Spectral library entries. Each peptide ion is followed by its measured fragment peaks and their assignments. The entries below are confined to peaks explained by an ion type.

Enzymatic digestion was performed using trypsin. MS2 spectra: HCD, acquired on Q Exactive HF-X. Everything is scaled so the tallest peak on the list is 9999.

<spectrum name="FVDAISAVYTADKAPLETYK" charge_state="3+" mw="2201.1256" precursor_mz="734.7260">
<MZ>120.082 129.104 130.088 136.078 147.115 159.078 187.074 201.126 219.152 247.147 254.152 258.148 272.163 286.143 300.159 310.180 362.175 387.194 405.220 411.229 433.213 540.274 700.369 749.905 750.410 785.419 821.446 828.937 885.479 920.998 949.543 969.503 978.515 1028.048 1064.573 1135.612 1236.662 1399.726 1498.801</MZ>
<h>9999 703 278 537 869 373 361 287 9999 2499 289 588 379 484 825 644 2239 275 397 828 1078 301 804 574 1897 638 978 2475 1039 632 632 318 3029 357 649 781 1122 1313 339</h>
<annotation>"imm F" "y1-H2O" "y1-NH3" "imm Y" "y1" "SA internal" "DA internal" "IS internal" "a2" "b2" "AIS-H2O internal" "SAV internal" "AIS internal" "VDA internal" "DAI internal" "y2" "b3" "DAIS internal" "a4" "y3" "b4" "y4" "y12^2" "y13^2" "y6" "y14^2" "y7" "y15^2" "y16^2" "y17^2" "y8" "y18-H2O^2" "y18^2" "y19^2" "y9" "y10" "y11" "y12" "y13"</annotation>
</spectrum>
Est. probability: 99%

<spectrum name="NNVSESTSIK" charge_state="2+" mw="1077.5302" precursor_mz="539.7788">
<MZ>102.057 129.104 130.088 147.115 201.101 212.069 229.096 260.202 311.138 328.165 347.232 398.169 448.286 535.312 733.383 751.393 850.461</MZ>
<h>695 5309 2425 4978 826 2444 7056 954 901 2134 1837 593 624 1899 874 9999 3680</h>
<annotation>"imm E" "y1-H2O" "y1-NH3" "y1" "a2" "b2-NH3" "b2" "y2" "b3-NH3" "b3" "y3" "b4-NH3" "y4" "y5" "y7-H2O" "y7" "y8"</annotation>
</spectrum>
Est. probability: 99%

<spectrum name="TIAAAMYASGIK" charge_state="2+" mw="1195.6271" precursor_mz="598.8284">
<MZ>129.104 130.088 136.077 147.115 187.146 215.142 260.200 286.182 317.223 404.256 475.293 638.358 769.401 840.441 911.475 982.514</MZ>
<h>3706 1988 3320 3624 9999 3023 887 1059 799 752 727 1015 1081 2043 1403 5125</h>
<annotation>"y1-H2O" "y1-NH3" "imm Y" "y1" "a2" "b2" "y2" "b3" "y3" "y4" "y5" "y6" "y7" "y8" "y9" "y10"</annotation>
</spectrum>
Est. probability: 99%

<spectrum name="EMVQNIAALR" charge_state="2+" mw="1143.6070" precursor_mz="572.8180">
<MZ>101.073 102.057 104.055 175.121 200.142 203.123 228.137 231.119 233.098 243.082 243.112 261.093 271.179 288.206 356.197 359.180 359.243 360.163 413.255 430.282 434.262 470.212 543.368 584.254 640.386 657.412 697.341 768.446 785.472 867.521 884.541</MZ>
<h>1317 602 441 3171 410 1050 2802 480 6830 1355 1230 6562 454 1348 446 689 3242 593 273 8559 315 402 3835 630 621 9999 780 2939 8988 297 5522</h>
<annotation>"imm Q" "a1" "imm M" "y1" "VQ-CO internal" "MV-CO internal" "VQ internal" "MV internal" "a2" "b2-H2O" "QN internal" "b2" "y2-NH3" "y2" "QNI internal" "MVQ internal" "y3" "b3" "y4-NH3" "y4" "y8-NH3^2" "b4-H2O" "y5" "b5-H2O" "y6-NH3" "y6" "b6-H2O" "y7-NH3" "y7" "y8-NH3" "y8"</annotation>
</spectrum>
Est. probability: 99%

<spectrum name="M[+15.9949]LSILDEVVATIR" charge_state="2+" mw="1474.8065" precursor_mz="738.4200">
<MZ>102.056 175.121 197.132 201.126 229.121 233.135 261.130 310.181 328.191 330.152 348.163 389.255 433.254 443.236 460.292 461.246 559.360 658.431 689.360 706.421 787.474 902.504 1015.590 1128.673 1197.695 1215.706</MZ>
<h>477 1110 1080 883 1301 9999 7826 626 475 3100 2920 991 494 2301 1888 605 1450 1089 551 755 2210 5849 7572 3025 573 6845</h>
<annotation>"imm E" "y1" "b2-CH4SO" "LS internal" "LD internal" "a2" "b2" "EVV-H2O internal" "EVV internal" "b3-H2O" "b3" "y3" "a4" "b4-H2O" "y4" "b4" "y5" "y6" "b6" "precursor-CH4SO^2" "y7" "y8" "y9" "y10" "y11-H2O" "y11"</annotation>
</spectrum>
Est. probability: 99%